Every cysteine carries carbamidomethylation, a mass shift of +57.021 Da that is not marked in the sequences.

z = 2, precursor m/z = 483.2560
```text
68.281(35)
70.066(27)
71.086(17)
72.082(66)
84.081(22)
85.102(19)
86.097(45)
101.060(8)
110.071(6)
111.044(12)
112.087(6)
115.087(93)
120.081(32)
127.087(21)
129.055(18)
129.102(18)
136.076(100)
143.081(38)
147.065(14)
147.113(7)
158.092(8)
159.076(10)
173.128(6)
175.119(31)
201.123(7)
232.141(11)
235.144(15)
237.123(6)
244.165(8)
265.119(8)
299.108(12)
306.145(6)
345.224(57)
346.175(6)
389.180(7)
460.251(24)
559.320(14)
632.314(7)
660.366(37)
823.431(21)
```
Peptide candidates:
1. [Carbamyl]-VYTVDLGR (secure, 99%)
Mods: carbamylation on the N-terminus
Calculated mass: 964.4978 Da
Error: -0.4 ppm
Share of listed intensity explained: 65%
Source protein: Polymeric immunoglobulin receptor (PIGR, P01833)
Organism: Homo sapiens
Order not shown by the fragments: none
Peak annotations:
```text
68.281(35) <?>
70.066(27) <?>
71.086(17) <?>
72.082(66) <imm(V)>
84.081(22) <?>
85.102(19) <?>
86.097(45) <imm(L/I)>
101.060(8) <?>
110.071(6) <?>
111.044(12) <?>
112.087(6) <imm(R-NH3)>
115.087(93) <a(1)>
120.081(32) <?>
127.087(21) <?>
129.055(18) <?>
129.102(18) <?>
136.076(100) <imm(Y)>
143.081(38) <b(1)>
147.065(14) <?>
147.113(7) <?>
158.092(8) <y(1)-NH3>
159.076(10) <?>
173.128(6) <int TV-CO>
175.119(31) <y(1)>
201.123(7) <int TV>
232.141(11) <y(2)>
235.144(15) <?>
237.123(6) <int YT-CO>
244.165(8) <?>
265.119(8) <int YT>
299.108(12) <?>
306.145(6) <b(2)>
345.224(57) <y(3)>
346.175(6) <?>
389.180(7) <b(3)-H2O>
460.251(24) <y(4)>
559.320(14) <y(5)>
632.314(7) <?>
660.366(37) <y(6)>
823.431(21) <y(7)>
```

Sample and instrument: Derived from Homo sapiens. Conditions of this sample: material: lung tissue; clinical group: adjacent non-tumor lung; method: label-free LC-MS/MS, Q Exactive, basic reversed-phase fractionation; fraction: bRPLC fraction 11. The proteins were cleaved with trypsin. Which fragmentation method? HCD.